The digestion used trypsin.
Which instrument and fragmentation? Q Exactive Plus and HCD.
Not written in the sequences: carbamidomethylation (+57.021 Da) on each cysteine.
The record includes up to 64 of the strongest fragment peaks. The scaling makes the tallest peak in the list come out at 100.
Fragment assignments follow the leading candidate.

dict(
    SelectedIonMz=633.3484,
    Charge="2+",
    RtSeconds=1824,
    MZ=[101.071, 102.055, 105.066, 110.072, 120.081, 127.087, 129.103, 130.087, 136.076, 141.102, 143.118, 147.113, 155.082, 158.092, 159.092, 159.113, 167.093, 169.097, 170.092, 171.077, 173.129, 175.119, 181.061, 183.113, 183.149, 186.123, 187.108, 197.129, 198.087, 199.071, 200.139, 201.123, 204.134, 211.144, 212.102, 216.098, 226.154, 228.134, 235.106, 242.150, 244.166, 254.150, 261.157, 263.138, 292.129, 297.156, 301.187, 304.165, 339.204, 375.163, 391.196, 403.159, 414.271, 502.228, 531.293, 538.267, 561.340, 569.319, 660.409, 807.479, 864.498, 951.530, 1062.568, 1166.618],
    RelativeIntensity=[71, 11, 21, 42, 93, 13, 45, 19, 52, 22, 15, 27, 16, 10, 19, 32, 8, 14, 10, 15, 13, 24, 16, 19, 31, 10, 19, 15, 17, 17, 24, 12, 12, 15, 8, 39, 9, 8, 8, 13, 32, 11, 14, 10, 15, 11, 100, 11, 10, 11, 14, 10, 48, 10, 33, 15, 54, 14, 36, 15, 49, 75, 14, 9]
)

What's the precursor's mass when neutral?
1264.682 Da. Working: subtract the proton mass 1.00728 from the m/z, then multiply by 2.

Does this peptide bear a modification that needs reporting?
None.

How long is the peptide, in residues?
Peptide length = 12 residues.

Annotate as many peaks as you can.
147.113: y1; 244.166: y2; 301.187: y3; 414.271: y4; 561.340: y5; 660.409: y6; 807.479: y7; 864.498: y8; 951.530: y9; 1166.618: y11; 187.108: b2; 129.103: y1-H2O; 130.087: y1-NH3; 226.154: y2-H2O; 1062.568: y10-NH3; 531.293: y10-H2O^2; 169.097: b2-H2O; 297.156: b3-H2O; 159.113: a2; 127.087: int GP-CO; 155.082: int GP; 198.087: int SQ-H2O; 216.098: int SQ; 292.129: int SGF; 304.165: int GFV; 391.196: int SGFV; 101.071: immonium Q; 120.081: immonium F

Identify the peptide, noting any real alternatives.
VSQSGFVFIGPK
ID confidence: 99%

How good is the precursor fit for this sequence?
We calculate m/z 633.3481, so the error is +0.5 ppm.